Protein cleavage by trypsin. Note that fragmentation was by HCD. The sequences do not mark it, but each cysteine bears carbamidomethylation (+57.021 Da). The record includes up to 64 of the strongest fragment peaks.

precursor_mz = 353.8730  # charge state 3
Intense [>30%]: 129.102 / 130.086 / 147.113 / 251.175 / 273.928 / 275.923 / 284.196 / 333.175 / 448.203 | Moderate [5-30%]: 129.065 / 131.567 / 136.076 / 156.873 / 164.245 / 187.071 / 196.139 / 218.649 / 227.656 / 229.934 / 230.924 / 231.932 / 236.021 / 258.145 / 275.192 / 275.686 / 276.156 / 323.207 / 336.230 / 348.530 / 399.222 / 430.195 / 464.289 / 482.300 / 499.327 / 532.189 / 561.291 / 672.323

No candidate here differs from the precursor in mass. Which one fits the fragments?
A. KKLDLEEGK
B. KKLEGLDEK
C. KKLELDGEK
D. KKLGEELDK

C, peptide KKLELDGEK.

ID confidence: 0.99
Assignments: 147.113 y1 | 276.156 y2 | 333.175 y3 | 448.203 y4 | 561.291 y5 | 129.102 b2^2 | 499.327 b4 | 130.086 y1-17 | 258.145 y2-18 | 430.195 y4-18 | 672.323 y6-18 | 482.300 b4-17 | 187.071 internal-GE